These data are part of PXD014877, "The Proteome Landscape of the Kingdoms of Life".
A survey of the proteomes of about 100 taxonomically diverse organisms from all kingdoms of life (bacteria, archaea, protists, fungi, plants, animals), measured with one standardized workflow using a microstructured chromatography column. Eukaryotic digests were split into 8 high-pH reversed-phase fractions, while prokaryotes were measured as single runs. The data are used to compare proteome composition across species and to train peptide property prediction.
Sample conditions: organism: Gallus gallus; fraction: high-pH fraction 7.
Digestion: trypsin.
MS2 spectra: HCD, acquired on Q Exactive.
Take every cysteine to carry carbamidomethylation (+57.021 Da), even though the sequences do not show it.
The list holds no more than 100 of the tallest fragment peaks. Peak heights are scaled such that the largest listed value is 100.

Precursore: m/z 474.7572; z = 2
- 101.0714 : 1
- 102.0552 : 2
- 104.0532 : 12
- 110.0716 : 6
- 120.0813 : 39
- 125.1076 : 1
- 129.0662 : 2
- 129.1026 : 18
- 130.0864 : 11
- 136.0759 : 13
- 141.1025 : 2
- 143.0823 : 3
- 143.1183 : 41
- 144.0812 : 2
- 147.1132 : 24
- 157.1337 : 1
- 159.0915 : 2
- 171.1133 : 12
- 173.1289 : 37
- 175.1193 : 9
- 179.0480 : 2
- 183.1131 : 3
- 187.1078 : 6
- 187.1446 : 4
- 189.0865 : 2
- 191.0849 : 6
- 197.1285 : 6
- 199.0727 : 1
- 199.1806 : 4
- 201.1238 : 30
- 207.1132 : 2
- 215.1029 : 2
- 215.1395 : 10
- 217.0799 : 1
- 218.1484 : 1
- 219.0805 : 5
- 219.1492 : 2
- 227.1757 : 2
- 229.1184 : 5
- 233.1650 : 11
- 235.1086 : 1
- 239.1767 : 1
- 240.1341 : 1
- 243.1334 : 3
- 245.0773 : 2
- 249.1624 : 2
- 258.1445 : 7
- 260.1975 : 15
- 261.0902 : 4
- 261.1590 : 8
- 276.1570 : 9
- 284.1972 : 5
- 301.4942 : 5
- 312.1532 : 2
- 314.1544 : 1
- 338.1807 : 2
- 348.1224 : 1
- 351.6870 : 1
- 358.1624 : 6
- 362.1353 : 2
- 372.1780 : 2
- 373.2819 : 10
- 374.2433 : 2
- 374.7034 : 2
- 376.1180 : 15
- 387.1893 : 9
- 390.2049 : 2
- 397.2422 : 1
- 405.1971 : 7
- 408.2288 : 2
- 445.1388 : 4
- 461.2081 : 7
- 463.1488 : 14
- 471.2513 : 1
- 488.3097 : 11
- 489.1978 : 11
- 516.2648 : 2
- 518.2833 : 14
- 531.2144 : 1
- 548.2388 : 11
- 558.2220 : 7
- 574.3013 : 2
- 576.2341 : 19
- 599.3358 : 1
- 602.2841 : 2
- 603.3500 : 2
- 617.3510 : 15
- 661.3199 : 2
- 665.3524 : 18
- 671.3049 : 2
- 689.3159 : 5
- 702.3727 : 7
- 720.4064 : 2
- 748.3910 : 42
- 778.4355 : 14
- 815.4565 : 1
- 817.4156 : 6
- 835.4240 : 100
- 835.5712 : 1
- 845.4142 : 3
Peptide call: ISMEDLIK, very strong, 99%
Modifications: none
Precursor error: +0.1 ppm
Bond coverage: 7 of 7
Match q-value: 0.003
Protein: PH domain-containing protein (A0A8V1A8K7)
Protein positions: 585-592
Species: Gallus gallus
Observed mass: 947.500 Da
Residues the ladder does not order: none
Fragment ions: immonium E (102.0552) | immonium M (104.0532) | y1-H2O (129.1026) | y1-NH3 (130.0864) | y1 (147.1132) | a2 (173.1289) | b2-H2O (183.1131) | int SM-CO (191.0849) | int LI-CO (199.1806) | b2 (201.1238) | int SM (219.0805) | int LI (227.1757) | int DL (229.1184) | int ED (245.0773) | y2 (260.1975) | int ME (261.0902) | b3-H2O (314.1544) | int SME (348.1224) | int EDL (358.1624) | y3 (373.2819) | y6²⁺ (374.7034) | int MED (376.1180) | b4 (461.2081) | int SMED (463.1488) | y4 (488.3097) | a5 (548.2388) | b5-H2O (558.2220) | b5 (576.2341) | y5-H2O (599.3358) | y5 (617.3510) | a6 (661.3199) | b6-H2O (671.3049) | b6 (689.3159) | y6 (748.3910) | y7-H2O (817.4156) | y7 (835.4240)